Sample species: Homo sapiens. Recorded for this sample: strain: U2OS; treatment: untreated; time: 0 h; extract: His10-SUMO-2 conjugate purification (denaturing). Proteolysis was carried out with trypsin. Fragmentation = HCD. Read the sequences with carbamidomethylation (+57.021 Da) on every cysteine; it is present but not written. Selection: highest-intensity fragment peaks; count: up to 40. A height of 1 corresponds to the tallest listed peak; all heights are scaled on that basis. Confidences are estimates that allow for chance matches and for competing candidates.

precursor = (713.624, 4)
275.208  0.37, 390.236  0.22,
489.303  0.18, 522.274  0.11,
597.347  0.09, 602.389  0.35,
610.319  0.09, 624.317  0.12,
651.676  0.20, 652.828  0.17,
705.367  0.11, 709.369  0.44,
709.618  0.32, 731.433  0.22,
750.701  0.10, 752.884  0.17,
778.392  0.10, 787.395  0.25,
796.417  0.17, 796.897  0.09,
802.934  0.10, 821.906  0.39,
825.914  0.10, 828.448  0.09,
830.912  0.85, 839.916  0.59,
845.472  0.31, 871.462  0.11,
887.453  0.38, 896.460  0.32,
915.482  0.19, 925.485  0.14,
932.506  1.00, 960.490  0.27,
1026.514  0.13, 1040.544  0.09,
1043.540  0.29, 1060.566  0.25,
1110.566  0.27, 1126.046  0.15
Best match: NVRVQAQENAHGLSSSLQSNELVDKK
Confidence: very strong, 99%
Alternative assignments: none in contention
Formula: C118H199N39O43
Calculated monoisotopic mass: 2850.4584 Da
Explained intensity: 81%
Measured neutral mass: 2850.467 Da
Identified fragments: y_2 (275.208); y_3 (390.236); y_4 (489.303); y_9-NH3^2 (522.274); b_5 (597.347); y_5 (602.389); b_11^2 (624.317); b_12^2 (652.828); b_13^2 (709.369); y_6 (731.433); b_21^3 (750.701); b_14^2 (752.884); b_15-H2O^2 (787.395); y_15^2 (802.934); y_7-NH3 (828.448); b_16-H2O^2 (830.912); b_16^2 (839.916); y_7 (845.472); y_16^2 (871.462); b_17-H2O^2 (887.453); b_17^2 (896.460); y_8-NH3 (915.482); b_8 (925.485); y_8 (932.506); b_18^2 (960.490); y_9-NH3 (1043.540); y_9 (1060.566); b_10 (1110.566)